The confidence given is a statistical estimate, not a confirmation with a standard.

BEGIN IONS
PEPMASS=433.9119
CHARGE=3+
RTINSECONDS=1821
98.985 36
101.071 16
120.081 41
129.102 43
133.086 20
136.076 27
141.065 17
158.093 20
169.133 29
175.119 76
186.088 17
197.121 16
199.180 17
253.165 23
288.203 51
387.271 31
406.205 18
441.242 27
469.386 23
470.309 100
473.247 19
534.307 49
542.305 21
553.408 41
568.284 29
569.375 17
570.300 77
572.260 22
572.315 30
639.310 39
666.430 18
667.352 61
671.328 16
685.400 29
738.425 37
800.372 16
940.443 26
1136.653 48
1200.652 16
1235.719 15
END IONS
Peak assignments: 175.119 is y1 +R, 288.203 is y2 +L, 387.271 is y3 +V, 534.307 is y4 +M(+15.99), 572.315 is y9^2, 1200.652 is y10 +G, 570.300 is b5, 667.352 is b6 +P, 158.093 is y1-17, 470.309 is y4-64, 569.375 is y5-64, 666.430 is y6-64, 1136.653 is y10-64, 129.102 is a2, 542.305 is a5, 101.071 is imm(Q)
ID: VGRQEPVM(+15.99)VLR, high, 99%
Chemical formula: C55H98N18O16S
Share of listed intensity explained: 53%
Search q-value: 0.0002
Precursor neutral mass: 1298.714 Da
Order not fixed by the main ion series: R3-E5

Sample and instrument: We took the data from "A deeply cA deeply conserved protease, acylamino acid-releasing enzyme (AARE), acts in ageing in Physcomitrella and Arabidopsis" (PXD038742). Protonema extracts; anti-GFP (GFP-Trap) immunoprecipitation of Citrine-tagged AARE; SDS-PAGE band excision or on-bead trypsin digestion, C18 StageTips; nanoLC-MS/MS on Orbitrap Q Exactive Plus; Mascot and MaxQuant label-free quantification. Proteolysis was carried out with trypsin.